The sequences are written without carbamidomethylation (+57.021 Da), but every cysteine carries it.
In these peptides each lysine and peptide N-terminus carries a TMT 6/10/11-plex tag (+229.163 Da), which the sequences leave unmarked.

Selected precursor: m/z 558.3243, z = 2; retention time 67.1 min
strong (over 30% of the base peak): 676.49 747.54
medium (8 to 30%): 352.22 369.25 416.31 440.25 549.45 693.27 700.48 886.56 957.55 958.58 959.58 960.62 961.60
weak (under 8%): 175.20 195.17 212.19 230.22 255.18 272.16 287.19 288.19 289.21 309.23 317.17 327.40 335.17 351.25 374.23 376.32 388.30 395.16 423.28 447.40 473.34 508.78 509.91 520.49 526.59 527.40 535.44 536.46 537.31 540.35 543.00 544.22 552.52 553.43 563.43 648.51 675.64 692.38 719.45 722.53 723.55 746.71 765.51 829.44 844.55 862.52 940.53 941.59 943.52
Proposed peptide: GEFLAPPR, probability 99%
Modifications: only the fixed ones | Calculated mass: 1114.6338 Da | Matched intensity: 63% | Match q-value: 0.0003 | Protein: LIM domain only protein 7 (LMO7, Q8WWI1) | Protein's organism: Homo sapiens | Measured neutral mass: 1114.634 Da
Matched peaks: y1 at 175.20 | y2-17 at 255.18 | b1 at 287.19 | y3-18 at 351.25 | y3-17 at 352.22 | y3 at 369.25 | a2 at 388.30 | b2 at 416.31 | y4-17 at 423.28 | y4 at 440.25 | parent-18^2 at 549.45 | y5 at 553.43 | b3 at 563.43 | a4 at 648.51 | b4 at 676.49 | y6 at 700.48 | a5 at 719.45 | b5 at 747.54 | y7 at 829.44 | b6 at 844.55 | b7 at 941.59

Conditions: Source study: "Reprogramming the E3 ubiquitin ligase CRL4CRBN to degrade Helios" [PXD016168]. In terms of species, the sample is from Homo sapiens. Recorded for this sample: run type: fraction series; strain: Jurkat; material: cells; health: T-cell acute lymphoblastic leukemia cell line; time: 4 hours; tmt channels: vehicle (DMSO) x3, ALV1 1 µM, ALV2 1 µM; fraction: 13. Cleaved with trypsin. The instrument was Orbitrap Fusion Lumos, and the fragmentation method was CID. MS2 resolution: low (0.5 m/z tolerance).